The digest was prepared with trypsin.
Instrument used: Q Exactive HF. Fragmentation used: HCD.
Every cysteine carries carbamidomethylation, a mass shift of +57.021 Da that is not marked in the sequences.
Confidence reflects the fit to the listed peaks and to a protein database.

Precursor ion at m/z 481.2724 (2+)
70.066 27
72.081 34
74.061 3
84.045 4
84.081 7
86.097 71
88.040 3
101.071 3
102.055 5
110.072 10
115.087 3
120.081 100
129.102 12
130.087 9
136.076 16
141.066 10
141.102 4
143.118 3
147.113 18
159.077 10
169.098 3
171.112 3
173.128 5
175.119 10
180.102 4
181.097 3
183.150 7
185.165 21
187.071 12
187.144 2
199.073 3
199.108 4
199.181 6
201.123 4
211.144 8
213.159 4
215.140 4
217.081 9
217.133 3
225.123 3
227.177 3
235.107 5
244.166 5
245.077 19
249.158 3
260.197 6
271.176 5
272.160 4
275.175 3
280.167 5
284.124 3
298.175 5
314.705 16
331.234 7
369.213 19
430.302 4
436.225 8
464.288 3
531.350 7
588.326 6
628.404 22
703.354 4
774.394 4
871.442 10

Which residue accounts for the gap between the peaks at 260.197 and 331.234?
The separation is 71.037, consistent with alanine (A) at residue mass 71.037.

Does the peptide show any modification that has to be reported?
No.

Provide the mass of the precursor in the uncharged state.
Taking the proton mass 1.00728 off the m/z and then multiplying by 2 gives 960.530 Da.

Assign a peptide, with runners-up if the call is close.
- ADFPTVAIK: 0.99

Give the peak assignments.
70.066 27 immonium P
72.081 34 immonium V
74.061 3 immonium T
84.045 4 none
84.081 7 immonium K-NH3
86.097 71 immonium L/I
88.040 3 immonium D
101.071 3 none
102.055 5 none
110.072 10 none
115.087 3 none
120.081 100 immonium F
129.102 12 y1-H2O
130.087 9 y1-NH3
136.076 16 none
141.066 10 none
141.102 4 none
143.118 3 VA-CO internal
147.113 18 y1
159.077 10 a2
169.098 3 none
171.112 3 VA internal
173.128 5 TV-CO internal
175.119 10 none
180.102 4 none
181.097 3 PT-H2O internal
183.150 7 none
185.165 21 none
187.071 12 b2
187.144 2 none
199.073 3 none
199.108 4 PT internal
199.181 6 none
201.123 4 TV internal
211.144 8 none
213.159 4 none
215.140 4 none
217.081 9 none
217.133 3 none
225.123 3 none
227.177 3 none
235.107 5 none
244.166 5 none
245.077 19 none
249.158 3 none
260.197 6 y2
271.176 5 none
272.160 4 TVA internal
275.175 3 none
280.167 5 PTV-H2O internal
284.124 3 none
298.175 5 PTV internal
314.705 16 y6++
331.234 7 y3
369.213 19 PTVA internal
430.302 4 y4
436.225 8 none
464.288 3 none
531.350 7 y5
588.326 6 none
628.404 22 y6
703.354 4 none
774.394 4 none
871.442 10 none

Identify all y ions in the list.
y1, y2, y3, y4, y5 and y6.

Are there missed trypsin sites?
Missed sites: 0.

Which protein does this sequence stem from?
Conserved oligomeric Golgi complex subunit 4 (cogc-4, Q95XZ0, Caenorhabditis elegans), residues 790 to 798.